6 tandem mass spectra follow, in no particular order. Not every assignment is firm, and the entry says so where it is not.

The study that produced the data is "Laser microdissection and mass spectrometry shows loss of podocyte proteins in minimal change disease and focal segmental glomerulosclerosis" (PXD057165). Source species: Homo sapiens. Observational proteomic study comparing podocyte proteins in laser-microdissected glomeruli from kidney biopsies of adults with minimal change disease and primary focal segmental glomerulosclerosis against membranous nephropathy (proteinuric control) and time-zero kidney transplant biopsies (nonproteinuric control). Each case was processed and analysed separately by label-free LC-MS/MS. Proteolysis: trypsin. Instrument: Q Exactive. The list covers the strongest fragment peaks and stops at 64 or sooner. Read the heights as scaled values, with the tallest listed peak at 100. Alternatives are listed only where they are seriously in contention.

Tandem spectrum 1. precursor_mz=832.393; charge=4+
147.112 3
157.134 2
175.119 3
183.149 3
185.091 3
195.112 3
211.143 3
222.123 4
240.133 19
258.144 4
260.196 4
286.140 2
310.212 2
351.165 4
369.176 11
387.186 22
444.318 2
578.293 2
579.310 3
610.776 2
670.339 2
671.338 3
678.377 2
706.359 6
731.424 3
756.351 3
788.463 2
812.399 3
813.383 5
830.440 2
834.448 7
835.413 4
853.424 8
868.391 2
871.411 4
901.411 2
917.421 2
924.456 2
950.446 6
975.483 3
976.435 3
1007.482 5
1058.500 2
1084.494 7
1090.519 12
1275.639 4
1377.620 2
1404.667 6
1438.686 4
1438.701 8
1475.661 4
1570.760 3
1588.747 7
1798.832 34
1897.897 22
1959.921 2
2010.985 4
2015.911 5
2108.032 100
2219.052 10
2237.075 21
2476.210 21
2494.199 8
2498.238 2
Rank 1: AIPSK(+14.02)HQGPC(+57.02)DQAPSPC(+57.02)LGVQC(+57.02)AFGATC(+57.02)AVK
Probability: 25%
Not ruled out: AIPSKHQGPC(+57.02)D(+14.02)QAPSPC(+57.02)LGVQC(+57.02)AFGATC(+57.02)AVK (10%); none of these (65%)
Fragment annotation for the leading candidate: y1 +K 147.112, y5 578.293, y7 +GA 706.359, y8 +F 853.424, y9 +A 924.456, y10 +C(+57.02) 1084.494, b13 1404.667, b15 +PS 1588.747, b19 2015.911, y8-H2O 835.413, b15-H2O 1570.760, a2 157.134

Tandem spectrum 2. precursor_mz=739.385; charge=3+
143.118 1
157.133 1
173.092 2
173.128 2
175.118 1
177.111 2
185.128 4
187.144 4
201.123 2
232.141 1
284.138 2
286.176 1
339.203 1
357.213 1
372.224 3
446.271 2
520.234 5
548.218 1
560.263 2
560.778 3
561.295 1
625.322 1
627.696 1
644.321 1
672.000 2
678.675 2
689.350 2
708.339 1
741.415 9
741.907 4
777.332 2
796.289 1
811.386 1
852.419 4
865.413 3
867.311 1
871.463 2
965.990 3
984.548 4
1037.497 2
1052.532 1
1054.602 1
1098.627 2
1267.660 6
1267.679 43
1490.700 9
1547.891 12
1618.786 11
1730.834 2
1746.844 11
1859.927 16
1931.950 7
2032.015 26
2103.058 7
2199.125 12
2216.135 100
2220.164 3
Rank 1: LATALQKLEEAEK(+14.02)AADESER
Probability: 65%
Not ruled out: LATALQKLEEAE(+14.02)KAADESER (20%); none of these (15%)
Fragment annotation for the leading candidate: y1 +R 175.118, y4 +ESE 520.234, y7 +AAD 777.332, y10^2 +AEK(+14.02) 560.263, y13 +LEE 1490.700, y14 +K 1618.786, y15 +Q 1746.844, y16 +L 1859.927, y17^2 +A 965.990, y18 +T 2032.015, y19 +A 2103.058, b2 +LA 185.128, b3 +T 286.176, b4 +A 357.213, y15-NH3^2 865.413, b4-H2O 339.203, a2 157.133, p 2216.135

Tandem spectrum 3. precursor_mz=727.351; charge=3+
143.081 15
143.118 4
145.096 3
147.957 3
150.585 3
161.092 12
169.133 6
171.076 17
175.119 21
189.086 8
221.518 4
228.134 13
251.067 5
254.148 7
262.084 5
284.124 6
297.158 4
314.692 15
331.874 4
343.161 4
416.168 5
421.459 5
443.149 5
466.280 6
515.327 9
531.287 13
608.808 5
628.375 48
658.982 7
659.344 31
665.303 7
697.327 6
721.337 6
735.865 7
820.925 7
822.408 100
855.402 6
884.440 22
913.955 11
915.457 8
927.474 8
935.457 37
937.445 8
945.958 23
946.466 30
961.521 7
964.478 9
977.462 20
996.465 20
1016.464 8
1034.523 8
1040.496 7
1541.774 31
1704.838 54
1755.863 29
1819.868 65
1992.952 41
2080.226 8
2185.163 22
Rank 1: TSTADYAM(+15.99)FK(+14.02)VGPEADKYR
Probability: 85%
Not ruled out: none of these (15%)
Modified residues: oxidation on M8 and methylation on K10
Taxon: Homo sapiens
Fragment annotation: y1 +R 175.119, y3 +KY 466.280, y8 935.457, y9 +V 1034.523, y12^2 +M(+15.99)FK(+14.02) 735.865, y13 +A 1541.774, y14 +Y 1704.838, y15 +D 1819.868, y16^2 +A 945.958, b2 +TS 189.086, y15-CH4SO 1755.863, y16-CH4SO^2 913.955, y16-NH3^2 937.445, b2-H2O 171.076, b4-H2O 343.161, a2 161.092, p-H2O^3 721.337, VGP internal 254.148, GPE internal 284.124, y16^2 13C 946.466

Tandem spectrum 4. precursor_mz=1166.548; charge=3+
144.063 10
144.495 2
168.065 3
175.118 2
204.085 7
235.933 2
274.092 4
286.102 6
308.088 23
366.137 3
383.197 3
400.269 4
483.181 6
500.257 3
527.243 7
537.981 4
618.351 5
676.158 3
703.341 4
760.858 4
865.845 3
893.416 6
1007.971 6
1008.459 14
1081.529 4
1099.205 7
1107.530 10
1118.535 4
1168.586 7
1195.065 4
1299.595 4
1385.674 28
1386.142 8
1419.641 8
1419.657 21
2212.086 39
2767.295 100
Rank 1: unassigned

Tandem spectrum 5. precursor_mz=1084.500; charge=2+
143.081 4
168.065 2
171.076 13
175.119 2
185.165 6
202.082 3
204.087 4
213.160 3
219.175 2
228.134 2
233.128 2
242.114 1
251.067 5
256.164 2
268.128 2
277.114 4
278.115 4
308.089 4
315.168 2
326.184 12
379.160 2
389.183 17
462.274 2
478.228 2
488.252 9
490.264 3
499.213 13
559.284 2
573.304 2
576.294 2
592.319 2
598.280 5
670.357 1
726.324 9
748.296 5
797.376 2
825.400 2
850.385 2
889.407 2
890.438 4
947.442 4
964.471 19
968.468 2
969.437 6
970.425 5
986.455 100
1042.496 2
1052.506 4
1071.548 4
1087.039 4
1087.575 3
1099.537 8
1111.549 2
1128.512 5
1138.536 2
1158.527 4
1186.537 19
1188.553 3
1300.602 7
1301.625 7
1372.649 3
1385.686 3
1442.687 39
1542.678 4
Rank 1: not identified

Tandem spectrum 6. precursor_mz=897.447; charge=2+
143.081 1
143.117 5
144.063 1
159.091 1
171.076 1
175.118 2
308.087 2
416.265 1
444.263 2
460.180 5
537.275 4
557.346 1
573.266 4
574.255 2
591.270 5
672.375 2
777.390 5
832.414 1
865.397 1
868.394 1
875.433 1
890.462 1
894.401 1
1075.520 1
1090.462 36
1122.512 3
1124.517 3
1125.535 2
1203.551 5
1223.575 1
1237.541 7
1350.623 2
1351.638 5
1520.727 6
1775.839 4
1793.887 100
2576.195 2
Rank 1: MK(+14.02)GLIDEVNQDFTNR
Probability: 35%
Not ruled out: none of these (65%)
Fragment annotation: y1 +R 175.118, y4 +FTN 537.275, y7 +NQD 894.401, y9 +EV 1122.512, y10 +D 1237.541, y11 +I 1350.623, y13 +GL 1520.727, b4 444.263, b5 +I 557.346, b6 +D 672.375, a4 416.265, p 1793.887